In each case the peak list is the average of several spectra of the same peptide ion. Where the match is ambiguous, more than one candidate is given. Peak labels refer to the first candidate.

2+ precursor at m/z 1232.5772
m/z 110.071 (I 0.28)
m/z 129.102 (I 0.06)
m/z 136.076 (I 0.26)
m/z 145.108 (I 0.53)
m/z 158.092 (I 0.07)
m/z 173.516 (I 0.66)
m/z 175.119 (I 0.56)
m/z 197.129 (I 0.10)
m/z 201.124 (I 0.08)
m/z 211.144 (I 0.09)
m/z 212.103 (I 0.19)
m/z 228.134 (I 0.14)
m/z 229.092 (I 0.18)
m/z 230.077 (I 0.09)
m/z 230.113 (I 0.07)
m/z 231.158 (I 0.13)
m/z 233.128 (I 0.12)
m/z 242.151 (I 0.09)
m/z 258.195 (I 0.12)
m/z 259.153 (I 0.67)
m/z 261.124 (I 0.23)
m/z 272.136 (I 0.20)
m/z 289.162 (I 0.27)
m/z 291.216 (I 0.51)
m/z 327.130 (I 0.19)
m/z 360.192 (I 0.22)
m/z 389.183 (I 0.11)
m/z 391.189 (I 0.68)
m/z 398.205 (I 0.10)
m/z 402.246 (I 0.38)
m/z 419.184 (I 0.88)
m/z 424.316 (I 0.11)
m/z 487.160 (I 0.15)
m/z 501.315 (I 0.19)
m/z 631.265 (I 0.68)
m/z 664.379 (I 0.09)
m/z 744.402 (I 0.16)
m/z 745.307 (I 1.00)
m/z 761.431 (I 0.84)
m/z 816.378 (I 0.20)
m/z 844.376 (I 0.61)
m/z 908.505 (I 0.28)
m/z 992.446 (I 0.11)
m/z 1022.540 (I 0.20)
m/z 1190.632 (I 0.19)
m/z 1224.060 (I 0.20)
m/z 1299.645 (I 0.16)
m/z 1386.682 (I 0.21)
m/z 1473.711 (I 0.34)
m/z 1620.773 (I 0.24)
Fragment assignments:
175.119: y1+
289.162: y2+
402.246: y3+
501.315: y4+
664.379: y5+
761.431: y6+
908.505: y7+
1022.540: y8+
1299.645: y10+
1386.682: y11+
1473.711: y12+
1620.773: y13+
259.153: b1+
419.184: b2+
631.265: b4+
745.307: b5+
844.376: b6+
158.092: y1-NH3+
272.136: y2-NH3+
744.402: y6-NH3+
231.158: a1+
391.189: a2+
816.378: a6+
1224.060: prec-NH3++
228.134: int(IN)
230.077: int(DN)
233.128: int(PY-CO)
261.124: int(PY)
327.130: int(PDN)
360.192: int(PYV)
487.160: int(C[+57.0215]PDN)
136.076: imm Y
145.108: whole tag
Candidate peptides:
1. [+144.1021]-NC[+57.0215]PDNVFSSNYNFPYVINR [99%]
Modifications: an iTRAQ 4-plex tag on the N-terminus and carbamidomethylation on C2 | Calculated mass: 2463.1399 Da | Share of listed intensity explained: 79% | Backbone bonds with an ion: 16 of 18 | Protein: Bifunctional glucose-6-phosphate 1-dehydrogenase/6-phosphogluconolactonase (GluPho, Q8IKU0) | Location: 495-513 | Taxon: Plasmodium falciparum | Residues whose order the peaks leave open: P3-D4, N10-Y11

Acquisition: The sample was obtained from Plasmodium falciparum. The peptide ions were fragmented by HCD.